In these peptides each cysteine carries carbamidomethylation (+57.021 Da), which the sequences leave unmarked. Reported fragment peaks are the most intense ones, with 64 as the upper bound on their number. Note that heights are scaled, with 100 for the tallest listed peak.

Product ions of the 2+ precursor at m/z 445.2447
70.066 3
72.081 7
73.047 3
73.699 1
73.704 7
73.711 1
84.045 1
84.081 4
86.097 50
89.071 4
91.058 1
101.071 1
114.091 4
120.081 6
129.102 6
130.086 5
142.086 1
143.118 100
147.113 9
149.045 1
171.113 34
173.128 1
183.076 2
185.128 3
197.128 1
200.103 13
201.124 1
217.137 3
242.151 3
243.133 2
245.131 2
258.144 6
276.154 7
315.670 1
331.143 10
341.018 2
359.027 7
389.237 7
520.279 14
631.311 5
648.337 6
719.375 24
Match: GLAQMLEK
Estimated probability: 99%
PTMs: none
Formula: C38H68N10O12S
Monoisotopic mass: 888.4739 Da
Precursor mass error: +1.1 ppm
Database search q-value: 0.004
Protein: Casein kinase II subunit beta (NEMVEDRAFT_v1g245041, A7SG27)
Fragment annotation:
70.066 3 none
72.081 7 none
73.047 3 none
73.699 1 none
73.704 7 none
73.711 1 none
84.045 1 imm E-H2O
84.081 4 imm K-NH3
86.097 50 imm L/I
89.071 4 none
91.058 1 none
101.071 1 imm Q
114.091 4 none
120.081 6 none
129.102 6 y1-H2O
130.086 5 y1-NH3
142.086 1 none
143.118 100 a2
147.113 9 y1
149.045 1 none
171.113 34 b2
173.128 1 none
183.076 2 none
185.128 3 LA internal
197.128 1 none
200.103 13 AQ internal
201.124 1 none
217.137 3 ML-CO internal
242.151 3 b3
243.133 2 LE internal
245.131 2 ML internal
258.144 6 y2-H2O
276.154 7 y2
315.670 1 y5-H2O²⁺
331.143 10 AQM internal
341.018 2 none
359.027 7 none
389.237 7 y3
520.279 14 y4
631.311 5 y5-NH3
648.337 6 y5
719.375 24 y6

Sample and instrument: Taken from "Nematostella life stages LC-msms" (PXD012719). Sample origin: Nematostella vectensis. Proteolysis was carried out with trypsin. Spectra from Q Exactive. Peaks come from MaxQuant's processed lists, in which most multiply charged fragments are given as 1+.